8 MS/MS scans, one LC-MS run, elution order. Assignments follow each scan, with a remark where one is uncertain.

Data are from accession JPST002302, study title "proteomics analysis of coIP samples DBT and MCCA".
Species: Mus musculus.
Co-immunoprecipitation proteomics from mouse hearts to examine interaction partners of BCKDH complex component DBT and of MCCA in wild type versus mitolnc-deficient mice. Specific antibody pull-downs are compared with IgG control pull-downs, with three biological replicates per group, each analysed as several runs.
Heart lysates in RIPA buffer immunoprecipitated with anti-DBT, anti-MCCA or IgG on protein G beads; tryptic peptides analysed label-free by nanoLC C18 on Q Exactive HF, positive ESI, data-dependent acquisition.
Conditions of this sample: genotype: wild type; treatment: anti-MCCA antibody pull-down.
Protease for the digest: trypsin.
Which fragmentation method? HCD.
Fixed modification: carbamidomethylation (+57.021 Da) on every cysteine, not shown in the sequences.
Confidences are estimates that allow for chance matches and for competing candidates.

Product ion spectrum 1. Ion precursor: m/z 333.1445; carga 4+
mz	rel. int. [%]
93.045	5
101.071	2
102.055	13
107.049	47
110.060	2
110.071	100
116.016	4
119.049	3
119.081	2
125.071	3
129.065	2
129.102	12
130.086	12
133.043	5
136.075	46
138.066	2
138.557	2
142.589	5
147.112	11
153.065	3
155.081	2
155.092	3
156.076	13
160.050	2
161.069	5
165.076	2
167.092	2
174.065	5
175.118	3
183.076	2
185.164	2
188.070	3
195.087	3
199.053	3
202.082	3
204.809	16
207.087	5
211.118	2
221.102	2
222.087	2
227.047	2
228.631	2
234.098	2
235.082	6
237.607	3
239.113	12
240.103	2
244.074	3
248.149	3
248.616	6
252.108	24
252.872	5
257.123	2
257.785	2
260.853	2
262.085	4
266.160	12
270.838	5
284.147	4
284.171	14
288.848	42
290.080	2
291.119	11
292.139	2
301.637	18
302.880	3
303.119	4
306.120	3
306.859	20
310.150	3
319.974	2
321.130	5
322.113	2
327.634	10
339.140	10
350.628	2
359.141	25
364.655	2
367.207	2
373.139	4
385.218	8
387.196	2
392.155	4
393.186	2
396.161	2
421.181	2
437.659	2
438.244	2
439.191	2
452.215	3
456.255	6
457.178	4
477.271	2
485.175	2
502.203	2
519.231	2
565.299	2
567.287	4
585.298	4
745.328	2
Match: HNSYT[Dehydrated]CEATHK - 0.85 or HNS[Dehydrated]YTCEATHK - 0.05
Elemental formula: C55H80N18O19S
Share of listed intensity explained: 52%
Annotation for the leading candidate: 147.112 is y1, 284.171 is y2, 142.589 is y2++, 385.218 is y3, 456.255 is y4, 228.631 is y4++, 585.298 is y5, 745.328 is y6, 252.108 is b2, 339.140 is b3, 502.203 is b4, 373.139 is b6++, 437.659 is b7++, 129.102 is y1-H2O, 130.086 is y1-NH3, 266.160 is y2-H2O, 367.207 is y3-H2O, 438.244 is y4-H2O, 567.287 is y5-H2O, 284.147 is y5-H2O++, 364.655 is y6-NH3++, 234.098 is b2-H2O, 235.082 is b2-NH3, 321.130 is b3-H2O, 322.113 is b3-NH3, 161.069 is b3-H2O++, 485.175 is b4-NH3, 202.082 is internal NS, 211.118 is internal TH-CO, 221.102 is internal TH-H2O, 239.113 is internal TH, 244.074 is internal T[Dehydrated]C, 262.085 is internal CE-CO, 290.080 is internal CE, 292.139 is internal ATH-H2O, 310.150 is internal ATH, 439.191 is internal EATH, 102.055 is imm E, 110.071 is imm H, 133.043 is imm C(cam), 136.075 is imm Y

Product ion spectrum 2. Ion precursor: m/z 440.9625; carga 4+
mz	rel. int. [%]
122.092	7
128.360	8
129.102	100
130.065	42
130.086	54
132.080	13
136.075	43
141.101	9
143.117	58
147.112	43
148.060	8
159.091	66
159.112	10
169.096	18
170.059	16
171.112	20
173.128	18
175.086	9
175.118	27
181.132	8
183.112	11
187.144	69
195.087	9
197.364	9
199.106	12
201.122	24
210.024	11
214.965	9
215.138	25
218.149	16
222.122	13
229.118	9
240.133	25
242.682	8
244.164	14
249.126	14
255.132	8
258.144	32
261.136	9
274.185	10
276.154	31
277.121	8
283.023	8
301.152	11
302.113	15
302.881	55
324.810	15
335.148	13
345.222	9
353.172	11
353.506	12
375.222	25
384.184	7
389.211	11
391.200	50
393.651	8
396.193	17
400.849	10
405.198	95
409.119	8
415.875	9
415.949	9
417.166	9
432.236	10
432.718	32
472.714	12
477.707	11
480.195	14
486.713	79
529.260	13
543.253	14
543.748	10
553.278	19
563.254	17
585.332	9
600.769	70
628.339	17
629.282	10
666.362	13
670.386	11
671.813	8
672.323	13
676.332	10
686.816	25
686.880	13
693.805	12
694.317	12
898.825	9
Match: RKEEEHM[Dioxidation]IDWVEK - 0.90
Elemental formula: C75H117N21O26S
Share of listed intensity explained: 38%
Annotation: 147.112 is y1, 276.154 is y2, 375.222 is y3, 676.332 is y5, 672.323 is b5, 405.198 is b6++, 486.713 is b7++, 324.810 is b7+++, 543.253 is b8++, 600.769 is b9++, 400.849 is b9+++, 693.805 is b10++, 129.102 is y1-H2O, 130.086 is y1-NH3, 258.144 is y2-H2O, 396.193 is b6-H2O++, 477.707 is b7-H2O++, 159.091 is imm W

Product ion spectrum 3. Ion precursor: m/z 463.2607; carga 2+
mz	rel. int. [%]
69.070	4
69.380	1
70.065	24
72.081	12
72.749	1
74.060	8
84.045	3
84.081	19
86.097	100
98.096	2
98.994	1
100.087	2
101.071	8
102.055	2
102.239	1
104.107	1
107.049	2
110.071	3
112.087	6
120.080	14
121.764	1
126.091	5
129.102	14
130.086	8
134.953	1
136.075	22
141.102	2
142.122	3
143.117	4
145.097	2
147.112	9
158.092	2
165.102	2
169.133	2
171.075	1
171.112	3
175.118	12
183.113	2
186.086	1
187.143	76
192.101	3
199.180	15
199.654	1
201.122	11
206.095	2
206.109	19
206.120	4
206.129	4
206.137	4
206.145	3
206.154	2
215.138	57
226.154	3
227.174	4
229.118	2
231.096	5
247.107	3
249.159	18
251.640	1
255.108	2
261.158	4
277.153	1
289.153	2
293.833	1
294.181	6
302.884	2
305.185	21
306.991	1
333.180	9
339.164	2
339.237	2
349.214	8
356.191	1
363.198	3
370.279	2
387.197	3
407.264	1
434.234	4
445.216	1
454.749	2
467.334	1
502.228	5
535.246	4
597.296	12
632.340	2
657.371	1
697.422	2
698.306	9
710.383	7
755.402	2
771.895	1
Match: K[Acetyl]GQYIFK - 0.40 or [Acetyl]-KGQYIFK - 0.10
Annotation for the leading candidate: 147.112 is y1, 294.181 is y2, 407.264 is y3, 755.402 is y6, 356.191 is b3, 632.340 is b5, 129.102 is y1-H2O, 130.086 is y1-NH3, 277.153 is y2-NH3, 339.164 is b3-NH3, 502.228 is b4-NH3, 143.117 is a1, 454.749 is p-NH3++, 84.045 is imm Q-NH3, 84.081 is imm K-NH3, 86.097 is imm L/I, 101.071 is imm Q, 120.080 is imm F, 126.091 is imm K(ac)-NH3, 136.075 is imm Y

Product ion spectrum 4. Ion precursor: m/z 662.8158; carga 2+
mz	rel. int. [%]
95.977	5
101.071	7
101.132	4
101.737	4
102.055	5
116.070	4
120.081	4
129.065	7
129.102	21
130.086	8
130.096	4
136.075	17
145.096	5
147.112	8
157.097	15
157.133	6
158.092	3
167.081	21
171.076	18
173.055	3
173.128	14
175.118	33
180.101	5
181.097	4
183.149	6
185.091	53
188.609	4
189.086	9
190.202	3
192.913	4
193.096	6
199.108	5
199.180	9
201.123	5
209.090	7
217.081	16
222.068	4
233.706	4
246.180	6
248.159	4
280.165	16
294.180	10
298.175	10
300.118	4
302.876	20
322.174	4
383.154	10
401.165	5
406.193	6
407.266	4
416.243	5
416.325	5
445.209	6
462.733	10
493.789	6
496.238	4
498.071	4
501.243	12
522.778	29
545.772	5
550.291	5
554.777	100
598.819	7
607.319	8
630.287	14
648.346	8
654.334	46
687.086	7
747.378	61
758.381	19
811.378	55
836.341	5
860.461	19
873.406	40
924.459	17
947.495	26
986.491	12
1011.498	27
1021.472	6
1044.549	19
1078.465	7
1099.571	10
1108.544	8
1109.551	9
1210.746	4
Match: TDPSIM[Oxidation]GGM[Dioxidation]IVR - 0.85
Elemental formula: C53H93N15O20S2
Share of listed intensity explained: 48%
Annotation: 175.118 is y1, 607.319 is y5, 811.378 is y7, 406.193 is y7++, 924.459 is y8, 462.733 is y8++, 1011.498 is y9, 1108.544 is y10, 554.777 is y10++, 217.081 is b2, 401.165 is b4, 158.092 is y1-NH3, 747.378 is y7-CH4SO, 860.461 is y8-CH4SO, 947.495 is y9-CH4SO, 1044.549 is y10-CH4SO, 522.778 is y10-CH4SO++, 545.772 is y10-H2O++, 383.154 is b4-H2O, 496.238 is b5-H2O, 189.086 is a2, 280.165 is internal PSI-H2O, 298.175 is internal PSI, 300.118 is internal DPS, 445.209 is internal PSIM[Oxidation], 1109.551 is y10 iso1

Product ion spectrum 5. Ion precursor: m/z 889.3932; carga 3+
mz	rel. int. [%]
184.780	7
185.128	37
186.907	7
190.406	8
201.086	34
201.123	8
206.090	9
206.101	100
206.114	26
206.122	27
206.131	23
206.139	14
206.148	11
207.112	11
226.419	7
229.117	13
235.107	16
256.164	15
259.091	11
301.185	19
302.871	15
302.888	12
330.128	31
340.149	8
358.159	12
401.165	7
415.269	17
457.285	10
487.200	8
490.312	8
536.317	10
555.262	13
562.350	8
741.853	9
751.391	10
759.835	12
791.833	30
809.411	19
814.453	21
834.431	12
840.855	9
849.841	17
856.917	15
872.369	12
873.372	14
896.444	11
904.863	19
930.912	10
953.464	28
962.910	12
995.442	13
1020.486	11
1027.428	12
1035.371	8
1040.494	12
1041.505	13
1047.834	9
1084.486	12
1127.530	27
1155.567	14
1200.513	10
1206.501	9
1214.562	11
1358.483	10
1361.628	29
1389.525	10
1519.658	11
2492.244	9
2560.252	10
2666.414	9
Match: ALAEEVEVQDGPNDDGEM[Dioxidation]FMRPGK - 0.25 or ALAEEVEVQDGPNDDGEMFM[Dioxidation]RPGK - 0.15
Annotation for the leading candidate: 301.185 is y3, 457.285 is y4, 1084.486 is y9, 791.833 is y14++, 962.910 is y17++, 1027.428 is y18++, 185.128 is b2, 256.164 is b3, 904.863 is y16-NH3++

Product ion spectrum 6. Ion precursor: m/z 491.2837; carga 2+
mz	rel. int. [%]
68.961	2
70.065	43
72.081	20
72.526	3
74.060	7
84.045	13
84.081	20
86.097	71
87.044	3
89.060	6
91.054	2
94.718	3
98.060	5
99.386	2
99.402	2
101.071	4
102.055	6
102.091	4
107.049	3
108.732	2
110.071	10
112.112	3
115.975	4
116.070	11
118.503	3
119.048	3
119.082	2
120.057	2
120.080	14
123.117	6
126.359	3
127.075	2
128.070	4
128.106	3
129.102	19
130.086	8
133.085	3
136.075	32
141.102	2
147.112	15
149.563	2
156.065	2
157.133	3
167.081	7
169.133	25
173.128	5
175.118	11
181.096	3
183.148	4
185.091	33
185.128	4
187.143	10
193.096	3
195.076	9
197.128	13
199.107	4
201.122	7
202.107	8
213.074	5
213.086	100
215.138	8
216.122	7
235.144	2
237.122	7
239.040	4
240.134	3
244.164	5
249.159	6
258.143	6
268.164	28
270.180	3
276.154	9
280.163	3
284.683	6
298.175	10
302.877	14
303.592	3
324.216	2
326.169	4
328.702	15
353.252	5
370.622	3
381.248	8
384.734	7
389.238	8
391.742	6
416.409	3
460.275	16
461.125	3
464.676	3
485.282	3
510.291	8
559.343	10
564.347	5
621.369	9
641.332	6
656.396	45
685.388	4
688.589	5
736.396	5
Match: [Delta:H(2)C(2)]-EGLPVALEK - 0.85
Share of listed intensity explained: 61%
Annotation: 147.112 is y1, 276.154 is y2, 389.238 is y3, 460.275 is y4, 559.343 is y5, 656.396 is y6, 328.702 is y6++, 156.065 is b1, 213.086 is b2, 326.169 is b3, 129.102 is y1-H2O, 130.086 is y1-NH3, 258.143 is y2-H2O, 195.076 is b2-H2O, 128.070 is a1, 185.091 is a2, 298.175 is a3, 157.133 is internal AL-CO, 169.133 is internal PV-CO, 185.128 is internal AL, 197.128 is internal PV, 268.164 is internal GLP, 381.248 is internal LPVA, 510.291 is internal PVALE, 70.065 is imm P, 72.081 is imm V, 84.045 is imm E-H2O, 84.081 is imm K-NH3, 86.097 is imm L/I, 102.055 is imm E

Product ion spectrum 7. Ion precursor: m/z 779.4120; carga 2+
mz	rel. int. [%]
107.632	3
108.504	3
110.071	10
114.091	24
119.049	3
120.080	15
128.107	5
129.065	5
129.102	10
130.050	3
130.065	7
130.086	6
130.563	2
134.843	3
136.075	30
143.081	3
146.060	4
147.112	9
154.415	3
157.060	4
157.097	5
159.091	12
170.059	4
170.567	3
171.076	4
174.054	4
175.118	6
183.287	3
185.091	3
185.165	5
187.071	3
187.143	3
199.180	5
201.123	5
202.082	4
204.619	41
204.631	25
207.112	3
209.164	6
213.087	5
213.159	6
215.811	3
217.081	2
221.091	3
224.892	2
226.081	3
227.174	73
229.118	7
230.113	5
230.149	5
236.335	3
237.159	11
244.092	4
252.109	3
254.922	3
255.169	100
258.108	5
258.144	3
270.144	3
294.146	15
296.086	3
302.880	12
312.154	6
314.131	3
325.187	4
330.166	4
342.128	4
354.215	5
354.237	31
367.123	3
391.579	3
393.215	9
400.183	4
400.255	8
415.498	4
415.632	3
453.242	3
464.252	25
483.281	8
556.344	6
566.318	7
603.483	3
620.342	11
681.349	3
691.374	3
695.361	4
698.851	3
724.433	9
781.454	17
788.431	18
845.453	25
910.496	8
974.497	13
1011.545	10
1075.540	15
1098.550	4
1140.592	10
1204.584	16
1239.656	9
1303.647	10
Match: [Acetyl]-VLVETEGPAGVAVM[Oxidation]K - 0.80
Annotation: 147.112 is y1, 294.146 is y2, 393.215 is y3, 464.252 is y4, 620.342 is y6, 691.374 is y7, 788.431 is y8, 845.453 is y9, 974.497 is y10, 1075.540 is y11, 1204.584 is y12, 1303.647 is y13, 255.169 is b2, 354.237 is b3, 483.281 is b4, 129.102 is y1-H2O, 130.086 is y1-NH3, 230.149 is y2-CH4SO, 400.255 is y4-CH4SO, 556.344 is y6-CH4SO, 724.433 is y8-CH4SO, 781.454 is y9-CH4SO, 910.496 is y10-CH4SO, 1011.545 is y11-CH4SO, 1140.592 is y12-CH4SO, 1239.656 is y13-CH4SO, 237.159 is b2-H2O, 566.318 is b5-H2O, 695.361 is b6-H2O, 114.091 is a1, 227.174 is a2, 129.065 is internal AG, 157.097 is internal GV, 185.165 is internal LV-CO, 187.071 is internal EG, 201.123 is internal VE-CO, 213.159 is internal LV, 229.118 is internal VE, 312.154 is internal VET-H2O, 325.187 is internal PAGV, 330.166 is internal VET

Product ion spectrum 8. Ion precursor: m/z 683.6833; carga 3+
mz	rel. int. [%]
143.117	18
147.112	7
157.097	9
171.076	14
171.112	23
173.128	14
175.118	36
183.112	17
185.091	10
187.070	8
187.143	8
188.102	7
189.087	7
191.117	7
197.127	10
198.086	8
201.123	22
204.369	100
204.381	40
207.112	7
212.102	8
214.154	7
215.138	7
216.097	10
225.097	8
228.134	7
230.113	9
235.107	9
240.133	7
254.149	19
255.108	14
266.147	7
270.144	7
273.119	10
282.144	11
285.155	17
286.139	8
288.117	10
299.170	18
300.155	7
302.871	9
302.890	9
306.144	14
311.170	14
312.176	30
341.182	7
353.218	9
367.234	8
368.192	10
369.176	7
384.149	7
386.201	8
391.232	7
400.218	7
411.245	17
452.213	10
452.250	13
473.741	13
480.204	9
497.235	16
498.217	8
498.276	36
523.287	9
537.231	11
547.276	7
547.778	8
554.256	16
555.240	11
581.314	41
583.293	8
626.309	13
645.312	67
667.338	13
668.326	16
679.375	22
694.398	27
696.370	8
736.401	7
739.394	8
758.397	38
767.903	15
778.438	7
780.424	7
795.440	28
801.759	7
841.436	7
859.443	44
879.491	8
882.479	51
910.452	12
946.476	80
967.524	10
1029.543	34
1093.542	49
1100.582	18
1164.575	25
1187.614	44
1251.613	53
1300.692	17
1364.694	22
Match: LGNTQ[Deamidated]GIISAFSTIM[Oxidation]SVHR - 0.90 or LGN[Deamidated]TQGIISAFSTIM[Oxidation]SVHR - 0.05
Elemental formula: C88H145N25O29S
Share of listed intensity explained: 71%
Annotation for the leading candidate: 175.118 is y1, 312.176 is y2, 411.245 is y3, 498.276 is y4, 645.312 is y5, 758.397 is y6, 859.443 is y7, 946.476 is y8, 473.741 is y8++, 1093.542 is y9, 547.276 is y9++, 1164.575 is y10, 1251.613 is y11, 626.309 is y11++, 1364.694 is y12, 739.394 is y13++, 767.903 is y14++, 171.112 is b2, 285.155 is b3, 386.201 is b4, 581.314 is y5-CH4SO, 694.398 is y6-CH4SO, 795.440 is y7-CH4SO, 841.436 is y7-H2O, 882.479 is y8-CH4SO, 1029.543 is y9-CH4SO, 1100.582 is y10-CH4SO, 1187.614 is y11-CH4SO, 1300.692 is y12-CH4SO, 368.192 is b4-H2O, 369.176 is b4-NH3, 497.235 is b5-H2O, 498.217 is b5-NH3, 554.256 is b6-H2O, 555.240 is b6-NH3, 667.338 is b7-H2O, 668.326 is b7-NH3, 780.424 is b8-H2O, 143.117 is a2, 171.076 is internal ST-H2O, 173.128 is internal IS-CO, 183.112 is internal IS-H2O, 187.070 is internal Q[Deamidated]G, 187.143 is internal TI-CO, 188.102 is internal NT-CO, 189.087 is internal ST, 197.127 is internal TI-H2O, 198.086 is internal NT-H2O, 201.123 is internal IS, 207.112 is internal FS-CO, 215.138 is internal TI, 216.097 is internal NT, 235.107 is internal FS, 255.108 is internal GNT-H2O, 273.119 is internal GNT, 288.117 is internal TQ[Deamidated]G, 300.155 is internal Q[Deamidated]GI, 306.144 is internal SAF, 547.778 is y9++ iso1